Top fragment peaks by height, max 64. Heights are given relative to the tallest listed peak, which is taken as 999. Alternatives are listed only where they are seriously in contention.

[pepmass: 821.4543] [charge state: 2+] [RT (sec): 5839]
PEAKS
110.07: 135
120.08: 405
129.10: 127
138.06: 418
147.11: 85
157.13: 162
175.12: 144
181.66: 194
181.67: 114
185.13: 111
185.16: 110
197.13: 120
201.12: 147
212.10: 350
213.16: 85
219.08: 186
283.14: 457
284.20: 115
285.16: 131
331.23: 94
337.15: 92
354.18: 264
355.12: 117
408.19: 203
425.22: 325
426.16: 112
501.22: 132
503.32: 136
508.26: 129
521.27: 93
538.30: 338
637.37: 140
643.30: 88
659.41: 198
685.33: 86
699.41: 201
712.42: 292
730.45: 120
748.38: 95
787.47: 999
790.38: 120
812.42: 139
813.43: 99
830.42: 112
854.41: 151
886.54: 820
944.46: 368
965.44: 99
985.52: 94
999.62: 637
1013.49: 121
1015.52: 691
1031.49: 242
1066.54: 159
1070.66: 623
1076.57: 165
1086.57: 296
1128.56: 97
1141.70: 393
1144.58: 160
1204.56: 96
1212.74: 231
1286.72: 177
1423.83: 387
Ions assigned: y9 787.47 | y10 886.54 | y11 999.62 | y12 1070.66 | int. PNA 283.14 | y13 1141.70 | y16 1423.83 | int. PNAAAL 538.30 | int. PNAAA 425.22 | y16++ 712.42 | int. PNAA 354.18 | y14 1212.74 | y7 659.41 | b2 219.08 | y2-NH3 201.12 | y5 503.32 | b5 501.22 | int. VGAG 285.16 | y1-H2O 129.10 | y8 730.45 | int. ALV 284.20 | y3 331.23 | b7 643.30 | y1 147.11
Candidate sequences:
* AM(+15.99)PNAAALVGAGVTALAK | 99%
Formula: C71H124N20O22S | Share of listed intensity explained: 51% | Cleavages seen: 12 of 17 | Observed mass: 1640.894 Da

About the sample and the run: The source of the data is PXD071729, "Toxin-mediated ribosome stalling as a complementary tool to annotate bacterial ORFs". The sample under study is from Mycobacterium tuberculosis H37Rv. The protease used was trypsin. Recorded on Orbitrap Eclipse.